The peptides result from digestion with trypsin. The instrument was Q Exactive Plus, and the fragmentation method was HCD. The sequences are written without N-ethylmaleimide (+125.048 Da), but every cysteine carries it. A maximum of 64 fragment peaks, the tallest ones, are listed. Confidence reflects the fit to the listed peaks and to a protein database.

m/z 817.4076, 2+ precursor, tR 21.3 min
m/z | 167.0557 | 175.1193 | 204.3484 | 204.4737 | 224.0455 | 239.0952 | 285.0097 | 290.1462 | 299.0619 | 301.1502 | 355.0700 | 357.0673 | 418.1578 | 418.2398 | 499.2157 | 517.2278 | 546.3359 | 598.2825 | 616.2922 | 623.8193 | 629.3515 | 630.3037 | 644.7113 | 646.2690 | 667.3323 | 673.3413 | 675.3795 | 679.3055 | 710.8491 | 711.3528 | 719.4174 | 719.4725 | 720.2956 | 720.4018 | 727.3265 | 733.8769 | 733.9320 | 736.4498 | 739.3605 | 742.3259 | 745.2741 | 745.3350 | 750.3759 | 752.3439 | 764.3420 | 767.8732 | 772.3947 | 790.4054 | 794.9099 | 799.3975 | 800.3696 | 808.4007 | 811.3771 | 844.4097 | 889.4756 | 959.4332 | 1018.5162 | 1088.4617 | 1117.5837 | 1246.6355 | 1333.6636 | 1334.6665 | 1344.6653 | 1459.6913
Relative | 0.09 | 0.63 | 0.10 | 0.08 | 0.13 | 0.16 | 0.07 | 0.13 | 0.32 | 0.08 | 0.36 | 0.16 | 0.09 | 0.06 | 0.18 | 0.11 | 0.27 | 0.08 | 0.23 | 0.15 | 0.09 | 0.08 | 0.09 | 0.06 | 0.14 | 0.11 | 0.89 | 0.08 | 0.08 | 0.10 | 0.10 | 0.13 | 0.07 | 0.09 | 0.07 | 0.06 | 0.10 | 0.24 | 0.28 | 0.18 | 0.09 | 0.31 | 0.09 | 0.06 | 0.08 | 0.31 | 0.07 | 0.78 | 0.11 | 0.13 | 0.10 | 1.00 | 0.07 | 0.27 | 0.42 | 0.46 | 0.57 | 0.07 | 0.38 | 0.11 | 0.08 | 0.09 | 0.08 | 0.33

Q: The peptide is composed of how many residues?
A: It has 15 residues.

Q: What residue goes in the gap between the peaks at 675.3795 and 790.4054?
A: gap=115.0259; residue=asparagine (N) with deamidation; residue mass=115.0269

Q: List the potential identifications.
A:
#1 VGGSSEVEVN[Deamidated]EKKDR	0.99

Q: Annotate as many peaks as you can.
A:
  175.1193 y1 +R
  290.1462 y2 +D
  418.2398 y3 +K
  546.3359 y4 +K
  675.3795 y5 +E
  790.4054 y6 +N[Deamidated]
  889.4756 y7 +V
  1018.5162 y8 +E
  1117.5837 y9 +V
  1246.6355 y10 +E
  623.8193 y10 2+
  1333.6636 y11 +S
  667.3323 y11 2+
  710.8491 y12 2+ +S
  739.3605 y13 2+ +G
  767.8732 y14 2+ +G
  301.1502 b4
  517.2278 b6 +SE
  616.2922 b7 +V
  745.3350 b8 +E
  844.4097 b9 +V
  959.4332 b10 +N[Deamidated]
  1344.6653 b13 +EKK
  1459.6913 b14 +D
  772.3947 y6-H2O
  499.2157 b6-H2O
  598.2825 b7-H2O
  727.3265 b8-H2O
  808.4007 precursor-H2O 2+
  711.3528 y12 2+ isotope
  1334.6665 y11 isotope